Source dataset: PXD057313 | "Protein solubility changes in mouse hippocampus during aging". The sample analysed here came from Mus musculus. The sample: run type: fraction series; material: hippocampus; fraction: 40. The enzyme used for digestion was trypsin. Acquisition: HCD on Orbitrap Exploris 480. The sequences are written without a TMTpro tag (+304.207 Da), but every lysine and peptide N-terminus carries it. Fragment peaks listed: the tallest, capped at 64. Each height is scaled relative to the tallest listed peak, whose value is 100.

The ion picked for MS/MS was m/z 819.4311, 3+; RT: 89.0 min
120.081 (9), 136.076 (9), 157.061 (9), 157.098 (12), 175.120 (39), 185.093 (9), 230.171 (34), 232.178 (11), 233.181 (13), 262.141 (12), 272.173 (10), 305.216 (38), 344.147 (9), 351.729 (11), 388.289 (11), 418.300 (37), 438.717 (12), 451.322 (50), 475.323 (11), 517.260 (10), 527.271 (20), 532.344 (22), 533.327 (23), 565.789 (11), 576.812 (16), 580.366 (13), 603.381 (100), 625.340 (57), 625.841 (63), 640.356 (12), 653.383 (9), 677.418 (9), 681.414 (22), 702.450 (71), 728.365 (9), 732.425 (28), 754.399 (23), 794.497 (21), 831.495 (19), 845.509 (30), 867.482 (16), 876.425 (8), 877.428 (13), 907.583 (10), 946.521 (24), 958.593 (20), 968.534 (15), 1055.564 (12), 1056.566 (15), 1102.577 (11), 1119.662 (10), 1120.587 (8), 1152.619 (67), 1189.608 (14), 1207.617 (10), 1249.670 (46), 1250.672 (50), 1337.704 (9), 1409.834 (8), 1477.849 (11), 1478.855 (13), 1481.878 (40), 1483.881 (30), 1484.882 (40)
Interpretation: LGGAVEDSSSPPSTLNLSGAHR [99%]
Elemental formula: C97[13C]7H171N29[15N]2O37 | Calculated monoisotopic mass: 2455.2628 Da | Backbone bonds with an ion: 17 of 21 | From protein: Caytaxin (Atcay, Q8BHE3) | Protein's organism: Mus musculus | Neutral mass: 2455.271 Da
Interpreted peaks: [(175.120, "y1"), (527.271, "y5"), (640.356, "y6"), (754.399, "y7"), (867.482, "y8"), (968.534, "y9"), (1055.564, "y10"), (1152.619, "y11"), (576.812, "y11(2+)"), (1249.670, "y12"), (625.340, "y12(2+)"), (418.300, "b1"), (475.323, "b2"), (532.344, "b3"), (603.381, "b4"), (702.450, "b5"), (831.495, "b6"), (946.521, "b7"), (1120.587, "b9"), (1207.617, "b10"), (1102.577, "b9-H2O"), (1189.608, "b10-H2O"), (157.098, "SP-CO internal"), (185.093, "SP internal"), (344.147, "VED internal"), (305.216, "intact tag"), (625.841, "y12(2+) 13C"), (1056.566, "y10 13C"), (1250.672, "y12 13C")]